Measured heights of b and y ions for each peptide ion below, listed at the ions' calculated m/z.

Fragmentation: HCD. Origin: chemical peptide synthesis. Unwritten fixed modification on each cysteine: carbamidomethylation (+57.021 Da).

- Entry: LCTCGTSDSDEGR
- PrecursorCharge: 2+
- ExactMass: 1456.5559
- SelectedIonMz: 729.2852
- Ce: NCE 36
MZ;int %;Ion
175.119;13;y1
232.140;29;y2
274.122;58;b2
361.183;65;y3
375.170;8;b3
563.242;84;y5
678.269;15;y6
765.301;50;y7
866.349;40;y8
923.370;92;y9
1083.401;65;y10
1184.448;100;y11
1344.479;7;y12
$$$$

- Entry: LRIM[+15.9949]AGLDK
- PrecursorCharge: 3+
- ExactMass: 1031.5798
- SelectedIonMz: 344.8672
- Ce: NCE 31
MZ;int %;Ion
147.113;100;y1
262.140;76;y2
265.660;13;b4++
270.192;67;b2
375.224;19;y3
383.277;62;b3
432.245;44;y4
460.255;25;y8++
503.282;42;y5
530.312;21;b4
650.318;6;y6
658.370;13;b6
$$$$

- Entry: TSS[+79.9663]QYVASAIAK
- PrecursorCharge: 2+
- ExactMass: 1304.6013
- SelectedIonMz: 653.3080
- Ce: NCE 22
MZ;int %;Ion
147.113;14;y1
189.087;33;b2
218.150;34;y2
331.234;15;y3
356.085;7;b3
402.271;16;y4
411.740;3;y8++
475.769;5;y9++
484.144;8;b4
489.303;40;y5
559.268;31;y10++
560.340;97;y6
602.784;10;y11++
647.207;21;b5
659.409;100;y7
746.276;8;b6
817.313;5;b7
822.472;74;y8
950.531;19;y9
975.382;4;b9
1088.466;6;b10
1117.529;23;y10
$$$$

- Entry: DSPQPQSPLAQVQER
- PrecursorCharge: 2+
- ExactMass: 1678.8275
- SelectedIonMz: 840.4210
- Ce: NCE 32
MZ;int %;Ion
175.119;5;y1
203.066;1;b2
300.119;2;b3
304.162;3;y2
428.178;10;b4
432.220;7;y3
470.764;3;y8++
514.280;3;y9++
531.289;6;y4
626.836;45;y11++
659.347;8;y5
730.384;10;y6
739.392;7;y13++
740.321;2;b7
843.468;2;y7
940.521;49;y8
1027.553;37;y9
1155.612;6;y10
1252.664;100;y11
1380.723;3;y12
$$$$